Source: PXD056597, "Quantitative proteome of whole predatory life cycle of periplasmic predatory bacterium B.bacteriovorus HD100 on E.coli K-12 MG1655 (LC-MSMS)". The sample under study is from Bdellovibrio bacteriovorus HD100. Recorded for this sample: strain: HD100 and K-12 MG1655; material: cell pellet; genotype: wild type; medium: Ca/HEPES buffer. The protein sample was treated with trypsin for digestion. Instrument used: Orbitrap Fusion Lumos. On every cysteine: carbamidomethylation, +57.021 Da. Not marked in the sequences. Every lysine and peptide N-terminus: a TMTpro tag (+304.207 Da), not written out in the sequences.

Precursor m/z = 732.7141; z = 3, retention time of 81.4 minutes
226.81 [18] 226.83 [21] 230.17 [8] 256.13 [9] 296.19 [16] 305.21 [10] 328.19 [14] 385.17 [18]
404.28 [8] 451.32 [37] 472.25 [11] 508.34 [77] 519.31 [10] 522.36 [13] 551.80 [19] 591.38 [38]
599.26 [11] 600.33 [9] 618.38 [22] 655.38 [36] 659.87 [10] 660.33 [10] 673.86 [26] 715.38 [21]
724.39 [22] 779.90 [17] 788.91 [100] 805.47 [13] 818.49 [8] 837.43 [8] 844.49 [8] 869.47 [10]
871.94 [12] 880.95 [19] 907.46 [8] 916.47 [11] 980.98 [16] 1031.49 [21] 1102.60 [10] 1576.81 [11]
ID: VDVISM[Oxidation]SLGGAWSTPAER [90%]
Mods: oxidation on M6
Calculated monoisotopic mass: 2195.1217 Da
Error: -0.6 ppm
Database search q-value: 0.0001
Taxon: Bdellovibrio bacteriovorus
Precursor neutral mass: 2195.120 Da
Fragment assignments:
| m/z | ion |
|---|---|
| 472.25 | y4 |
| 660.33 | y6 +ST |
| 1031.49 | y10 |
| 404.28 | b1 +V |
| 519.31 | b2 +D |
| 618.38 | b3 +V |
| 818.49 | b5 +IS |
| 305.21 | cleaved tag |
Probably co-isolated: FRPSYFPFTEPSAEVDVM[Oxidation]GK, charge 4, m/z 732.88; its peaks: y1 451.32, y2 508.34, y3 655.38, y5 869.47, b6 1102.60, b10 1576.81